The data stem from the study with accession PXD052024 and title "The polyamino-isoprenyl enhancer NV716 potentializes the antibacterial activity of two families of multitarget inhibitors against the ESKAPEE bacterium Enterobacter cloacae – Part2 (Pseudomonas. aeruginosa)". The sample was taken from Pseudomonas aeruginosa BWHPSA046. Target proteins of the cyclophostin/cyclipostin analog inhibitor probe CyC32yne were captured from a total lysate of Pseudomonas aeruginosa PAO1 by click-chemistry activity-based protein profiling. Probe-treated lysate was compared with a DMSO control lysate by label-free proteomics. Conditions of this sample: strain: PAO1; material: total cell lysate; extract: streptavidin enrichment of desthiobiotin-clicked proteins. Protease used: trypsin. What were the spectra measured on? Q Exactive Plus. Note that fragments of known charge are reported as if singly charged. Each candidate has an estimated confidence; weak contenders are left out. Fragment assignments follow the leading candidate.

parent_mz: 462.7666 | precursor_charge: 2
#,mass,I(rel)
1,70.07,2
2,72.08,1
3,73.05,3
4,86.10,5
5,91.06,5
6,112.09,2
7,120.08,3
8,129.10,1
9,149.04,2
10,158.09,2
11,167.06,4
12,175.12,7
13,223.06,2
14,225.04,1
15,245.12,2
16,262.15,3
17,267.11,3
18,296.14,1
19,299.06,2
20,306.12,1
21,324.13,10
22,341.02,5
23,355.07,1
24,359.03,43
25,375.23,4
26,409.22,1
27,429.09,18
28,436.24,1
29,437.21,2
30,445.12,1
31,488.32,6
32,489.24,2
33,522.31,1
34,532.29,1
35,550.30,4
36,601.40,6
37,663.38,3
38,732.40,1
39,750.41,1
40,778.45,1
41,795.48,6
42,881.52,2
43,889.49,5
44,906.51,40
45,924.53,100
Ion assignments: y1 = 175.12; y2 = 262.15; y3 = 375.23; y4 = 488.32; y5 = 601.40; y6 = 795.48; b2 = 324.13; b3 = 437.21; b4 = 550.30; b5 = 663.38; b6 = 750.41; y1-NH3 = 158.09; y2-NH3 = 245.12; y6-NH3 = 778.45; b2-H2O = 306.12; b4-H2O = 532.29; b6-H2O = 732.40; a2 = 296.14; a3 = 409.22; parent = 924.53; immonium L/I = 86.10; immonium R-NH3 = 112.09
Best hit: EH[Carbamidomethyl]ILLSR (prob. 75%)
Neutral mass: 923.519 Da